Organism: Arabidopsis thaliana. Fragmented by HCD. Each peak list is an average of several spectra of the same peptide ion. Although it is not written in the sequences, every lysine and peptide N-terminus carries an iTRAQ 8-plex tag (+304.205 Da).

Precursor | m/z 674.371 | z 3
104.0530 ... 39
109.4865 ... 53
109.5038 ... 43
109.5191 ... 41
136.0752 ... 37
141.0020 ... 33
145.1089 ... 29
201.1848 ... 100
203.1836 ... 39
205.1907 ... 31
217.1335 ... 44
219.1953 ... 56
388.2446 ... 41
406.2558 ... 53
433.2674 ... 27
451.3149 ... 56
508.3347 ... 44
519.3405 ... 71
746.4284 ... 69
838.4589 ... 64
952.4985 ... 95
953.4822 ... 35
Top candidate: TIFGDNPFVSMGK
Certainty: firm
Elemental formula: C78[13C]14H145N21[15N]2O25S | Explained intensity: 38% | Bonds covered: 6 of 12 | Taxon: Arabidopsis thaliana | Residues the ladder does not order: F3-D5, P7-M11
Annotation: y1 +K 451.3149, y2 +G 508.3347, b1 +T 406.2558, b2 +I 519.3405, b5 +FGD 838.4589, b6 +N 952.4985, imm(M) 104.0530